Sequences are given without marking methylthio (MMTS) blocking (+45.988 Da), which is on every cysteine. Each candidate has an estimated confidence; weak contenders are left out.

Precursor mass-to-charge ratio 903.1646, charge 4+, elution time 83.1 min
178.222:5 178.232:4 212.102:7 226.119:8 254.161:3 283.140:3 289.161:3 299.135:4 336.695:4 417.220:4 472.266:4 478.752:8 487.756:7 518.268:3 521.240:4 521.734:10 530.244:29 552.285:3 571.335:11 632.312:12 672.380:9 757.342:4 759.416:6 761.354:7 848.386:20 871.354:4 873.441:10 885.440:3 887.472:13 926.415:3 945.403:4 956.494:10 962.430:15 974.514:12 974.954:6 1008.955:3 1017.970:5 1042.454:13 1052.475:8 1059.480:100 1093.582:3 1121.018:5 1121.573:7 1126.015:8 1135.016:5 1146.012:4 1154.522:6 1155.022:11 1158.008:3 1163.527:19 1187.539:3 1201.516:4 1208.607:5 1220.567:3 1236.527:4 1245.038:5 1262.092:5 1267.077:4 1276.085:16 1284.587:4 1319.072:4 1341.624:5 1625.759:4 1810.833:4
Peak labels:
y9	1059.480
y9++	530.244
y7	848.386
b22++	1163.527
b24++	1276.085
y8	962.430
b8	887.472
y9-NH3	1042.454
y5	632.312
b9	974.514
b22-NH3++	1155.022
b5	571.335
y9-NH3++	521.734
b9-H2O	956.494
b6	672.380
b9-H2O++	478.752
b21-H2O++	1126.015
int. PQ	226.119
b20-H2O++	1052.475
b10	1121.573
int. PN	212.102
y6	761.354
b9++	487.756
b22-H2O++	1154.522
b7	759.416
b19++	1017.970
b21++	1135.016
b11	1208.607
y12	1341.624
y23++	1245.038
b24-H2O++	1267.077
y9-H2O++	521.240
y22++	1201.516
y11	1284.587
y8-NH3	945.403
b15	1625.759
y23-NH3++	1236.527
y3	417.220
b17	1810.833
b4	472.266
int. PNS	299.135
b6++	336.695
int. GPQ	283.140
y4	518.268
y10	1187.539
y21++	1158.008
b10-H2O++	552.285
b2	254.161
y2	289.161
b19-H2O++	1008.955
a10	1093.582
Top hit: RPFAVTSQSFSSNSEGQHSSFGPQPNSENTQNR - firm
Molecular formula: C150H225N49O56
Calculated monoisotopic mass: 3608.6265 Da
Precursor error: +0.8 ppm
Explained intensity: 89%
Bonds covered: 24 of 32
From protein: Leukocyte receptor cluster member 8 homolog (Leng8, Q8CBY3)
Protein's organism: Mus musculus
Neutral mass: 3608.629 Da
Stretches of unproven order: R1-P2, F3-A4, N13-E15, G16-Q17, H18-S19, S20-F21, N32-R33

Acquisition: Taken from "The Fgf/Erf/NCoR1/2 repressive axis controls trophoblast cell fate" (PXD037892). The material is from Mus musculus. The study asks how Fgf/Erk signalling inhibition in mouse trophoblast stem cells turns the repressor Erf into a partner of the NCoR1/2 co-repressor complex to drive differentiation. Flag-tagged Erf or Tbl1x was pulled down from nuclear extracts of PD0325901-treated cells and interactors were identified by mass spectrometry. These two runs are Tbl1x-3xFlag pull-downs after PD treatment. Anti-FLAG M2 co-immunoprecipitation from nuclear extracts of Tbl1x-3xFlag trophoblast stem cells; on-bead trypsin/LysC digestion; nano RSLC coupled to Orbitrap Fusion Lumos or Q Exactive HF. Proteolysis: trypsin. Peptide fragmentation: HCD.